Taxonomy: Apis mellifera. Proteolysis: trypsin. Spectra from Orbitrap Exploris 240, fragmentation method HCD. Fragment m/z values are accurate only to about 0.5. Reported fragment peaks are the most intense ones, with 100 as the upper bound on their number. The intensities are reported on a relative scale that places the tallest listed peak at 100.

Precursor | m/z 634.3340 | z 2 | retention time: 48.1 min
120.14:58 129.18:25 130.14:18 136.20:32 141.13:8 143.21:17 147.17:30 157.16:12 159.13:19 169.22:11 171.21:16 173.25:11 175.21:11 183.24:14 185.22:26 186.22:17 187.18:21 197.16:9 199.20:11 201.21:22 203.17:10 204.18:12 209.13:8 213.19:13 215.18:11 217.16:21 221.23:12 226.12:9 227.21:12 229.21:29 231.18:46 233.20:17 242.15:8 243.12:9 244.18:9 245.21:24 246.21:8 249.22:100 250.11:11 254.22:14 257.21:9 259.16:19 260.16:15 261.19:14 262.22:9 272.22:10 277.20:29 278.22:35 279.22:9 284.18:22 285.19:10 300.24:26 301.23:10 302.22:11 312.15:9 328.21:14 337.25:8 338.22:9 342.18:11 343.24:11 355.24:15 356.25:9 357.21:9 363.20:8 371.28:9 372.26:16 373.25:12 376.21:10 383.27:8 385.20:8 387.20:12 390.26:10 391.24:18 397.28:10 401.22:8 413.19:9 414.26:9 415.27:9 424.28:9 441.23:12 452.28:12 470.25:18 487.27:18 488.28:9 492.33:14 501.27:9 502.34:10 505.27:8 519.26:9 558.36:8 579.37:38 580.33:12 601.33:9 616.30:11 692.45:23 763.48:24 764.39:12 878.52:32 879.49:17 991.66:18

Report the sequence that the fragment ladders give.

The precursor, m/z 634.3340 with charge state 2+, has neutral mass 1266.653 Da.

y series, reading in from the C-terminus, initial value water plus a proton (19.018):
y1 147.17: +128.15 = K/Q
y2 278.22: +131.05 = M
y3 391.24: +113.02 = L/I
y4 492.33: +101.09 = T
y5 579.37: +87.04 = S
y6 692.45: +113.08 = L/I
y7 763.48: +71.03 = A
y8 878.52: +115.04 = D
y9 991.66: +113.14 = L/I
Between the last y ion and the whole peptide (MH+): 276.00 = a gap consistent with E + F, or E + M(+15.99), or L/I + Y

b-ion series, N-terminus onward, starting at 1.007 (a proton):
b2 277.20: +276.19 = a gap consistent with E + F, or E + M(+15.99), or L/I + Y
b3 390.26: +113.06 = L/I
b4 505.27: +115.01 = D

Putting the steps together: <276.19>LDALSTLM(K/Q). This is not a full sequence. L stands for leucine or isoleucine, which have the same mass.

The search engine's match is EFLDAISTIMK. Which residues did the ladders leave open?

276.19 = EF (calculated 276.111)
Its calculated mass is 1266.653 Da, and the precursor gives 1266.653.

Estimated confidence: 99%
Labelled peaks:
147.17  y1+ +K
278.22  y2+ +M
391.24  y3+ +I
492.33  y4+ +T
579.37  y5+ +S
692.45  y6+ +I
763.48  y7+ +A
878.52  y8+ +D
991.66  y9+ +L
277.20  b2+ +EF
390.26  b3+ +L
505.27  b4+ +D
129.18  y1-H2O+
259.16  b2-H2O+
372.26  b3-H2O+
487.27  b4-H2O+
249.22  a2+
120.14  F immonium
580.33  y5+ isotope
764.39  y7+ isotope
879.49  y8+ isotope